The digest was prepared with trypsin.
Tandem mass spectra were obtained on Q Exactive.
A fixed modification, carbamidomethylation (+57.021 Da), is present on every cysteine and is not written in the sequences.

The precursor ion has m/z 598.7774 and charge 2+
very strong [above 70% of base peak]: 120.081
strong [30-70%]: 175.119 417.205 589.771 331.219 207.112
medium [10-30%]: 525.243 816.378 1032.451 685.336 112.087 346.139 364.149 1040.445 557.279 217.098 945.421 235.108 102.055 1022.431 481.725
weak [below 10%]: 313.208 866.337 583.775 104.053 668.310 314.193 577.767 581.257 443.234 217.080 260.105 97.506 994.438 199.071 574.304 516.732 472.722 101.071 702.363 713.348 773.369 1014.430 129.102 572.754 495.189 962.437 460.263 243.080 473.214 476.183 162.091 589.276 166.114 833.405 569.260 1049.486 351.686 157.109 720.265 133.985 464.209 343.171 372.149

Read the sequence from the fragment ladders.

The precursor appears at m/z 598.7774 with charge 2+; its neutral mass is 1195.540 Da.

Take water plus a proton (19.018) as the start and read the y series from the C-terminus:
y1 175.119: +156.101 = R
y2 331.219: +156.100 = R
y3 460.263: +129.044 = E
y4 574.304: +114.041 = N
y5 702.363: +128.059 = Q
y6 833.405: +131.042 = M
y7 962.437: +129.032 = E
y8 1049.486: +87.049 = S
Last y -> MH+ (whole peptide): 147.06 = F

Beginning at a proton (1.007), read the b ions from the N-terminus:
b2 235.108: +234.101 = possibly A + Y, or F + S, or H + P
b3 364.149: +129.041 = E
b4 495.189: +131.040 = M
b ion 866.337: +371.148 = an unresolved gap
b ion 1022.431: +156.094 = R
Final b -> MH+ less water: 156.11 = R

The spectrum is assigned to FSEMQNERR, calculated mass 1195.540 Da.

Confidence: high
Identified fragments: imm. F = 120.081, y(1) = 175.119, y(6)++ = 417.205, prec-H2O++ = 589.771, y(2) = 331.219, a(2) = 207.112, y(8)++ = 525.243, y(6)-NH3 = 816.378, y(8)-NH3 = 1032.451, y(5)-NH3 = 685.336, imm. R-NH3 = 112.087, b(3)-H2O = 346.139, b(3) = 364.149, y(4)-NH3 = 557.279, b(2)-H2O = 217.098, y(7)-NH3 = 945.421, b(2) = 235.108, imm. E = 102.055, b(8) = 1022.431, y(7)++ = 481.725, y(2)-H2O = 313.208, b(7) = 866.337, imm. M = 104.053, y(2)-NH3 = 314.193, y(3)-NH3 = 443.234, int. SE = 217.080, int. MQ = 260.105, a(8) = 994.438, int. SE-H2O = 199.071, y(4) = 574.304, y(8)-NH3++ = 516.732, y(7)-H2O++ = 472.722, imm. Q = 101.071, y(5) = 702.363, b(4) = 495.189, y(7) = 962.437, y(3) = 460.263, y(7)-NH3++ = 473.214, int. SEMQ = 476.183, y(6) = 833.405, y(8) = 1049.486, y(5)++ = 351.686, y(1)-H2O = 157.109, b(6)-NH3 = 720.265, y(5)-NH3++ = 343.171, int. QNE = 372.149